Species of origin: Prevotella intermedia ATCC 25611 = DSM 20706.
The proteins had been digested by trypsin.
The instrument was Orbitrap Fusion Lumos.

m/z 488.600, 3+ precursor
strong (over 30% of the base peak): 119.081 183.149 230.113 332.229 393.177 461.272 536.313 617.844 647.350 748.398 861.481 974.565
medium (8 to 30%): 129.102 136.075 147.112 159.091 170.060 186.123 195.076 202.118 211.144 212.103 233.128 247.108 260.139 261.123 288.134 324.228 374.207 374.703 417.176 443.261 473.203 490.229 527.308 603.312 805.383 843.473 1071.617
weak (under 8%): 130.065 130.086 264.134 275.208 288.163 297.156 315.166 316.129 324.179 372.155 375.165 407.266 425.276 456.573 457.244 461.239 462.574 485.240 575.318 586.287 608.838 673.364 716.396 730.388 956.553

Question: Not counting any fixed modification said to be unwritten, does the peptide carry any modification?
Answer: No.

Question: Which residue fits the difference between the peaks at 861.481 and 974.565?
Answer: The interval measures 113.084 and matches leucine or isoleucine (L/I), residue mass 113.084.

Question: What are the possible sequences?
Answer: TQYPILTWEGKK
Reliability: near certain, 99%
Other contenders: nothing close

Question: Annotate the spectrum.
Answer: 129.102 [y1-H2O], 130.086 [y1-NH3], 136.075 [immonium Y], 147.112 [y1], 159.091 [immonium W], 183.149 [internal PI-CO], 186.123 [internal GK], 202.118 [a2], 211.144 [internal PI], 212.103 [b2-H2O], 230.113 [b2], 233.128 [internal YP-CO], 260.139 [internal TW-CO], 261.123 [internal YP], 275.208 [y2], 288.134 [internal TW], 297.156 [internal EGK-H2O], 315.166 [internal EGK], 316.129 [internal WE], 324.179 [y5^2+], 324.228 [internal PIL], 332.229 [y3], 374.207 [internal YPI], 374.703 [y6^2+], 375.165 [b3-H2O], 393.177 [b3], 417.176 [internal TWE], 425.276 [internal PILT], 443.261 [y4-H2O], 461.272 [y4], 473.203 [b4-NH3], 490.229 [b4], 527.308 [y9-H2O^2+], 536.313 [y9^2+], 575.318 [a5], 586.287 [b5-NH3], 603.312 [b5], 608.838 [y10-H2O^2+], 617.844 [y10^2+], 647.350 [y5], 673.364 [y11-NH3^2+], 716.396 [b6], 730.388 [y6-H2O], 748.398 [y6], 843.473 [y7-H2O], 861.481 [y7], 956.553 [y8-H2O], 974.565 [y8], 1071.617 [y9]

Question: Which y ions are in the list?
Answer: y1, y2, y3, y4, y5, y6, y7, y8, y9 and y10.

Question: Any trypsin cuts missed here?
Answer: 1 missed, following K11.

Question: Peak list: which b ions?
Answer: b2, b3, b4, b5 and b6.

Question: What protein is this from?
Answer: Hemin-binding protein (CTM58_03705, A0A2M8TTK8), residues 182 to 193 (shared; other genes: 13).